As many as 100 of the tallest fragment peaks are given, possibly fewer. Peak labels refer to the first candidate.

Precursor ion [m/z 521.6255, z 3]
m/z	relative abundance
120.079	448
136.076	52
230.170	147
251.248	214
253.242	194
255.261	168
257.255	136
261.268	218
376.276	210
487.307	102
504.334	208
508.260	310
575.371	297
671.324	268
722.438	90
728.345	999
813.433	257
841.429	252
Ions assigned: 376.276 is y1, 504.334 is y2, 575.371 is y3, 722.438 is y4, 508.260 is b2, 671.324 is b3, 728.345 is b4, 841.429 is b5, 487.307 is y2-NH3, 813.433 is a5, 120.079 is imm. F, 136.076 is imm. Y, 230.170 is tag ion
Best match: (tmt)-YDYGIFAQK(tmt)
Posterior probability: 99%
Mass error: +0.0 ppm | Explained intensity: 80% | Backbone bonds with an ion: 7 of 8 | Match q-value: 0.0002 | Stretches of unproven order: Y1-D2

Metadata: This one is from Mytilus galloprovincialis. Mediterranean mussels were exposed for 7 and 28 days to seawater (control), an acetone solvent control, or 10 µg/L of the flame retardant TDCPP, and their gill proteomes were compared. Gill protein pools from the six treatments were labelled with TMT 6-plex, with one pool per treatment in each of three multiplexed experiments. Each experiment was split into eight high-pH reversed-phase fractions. Cleaved with trypsin. Source instrument: LTQ Orbitrap Elite.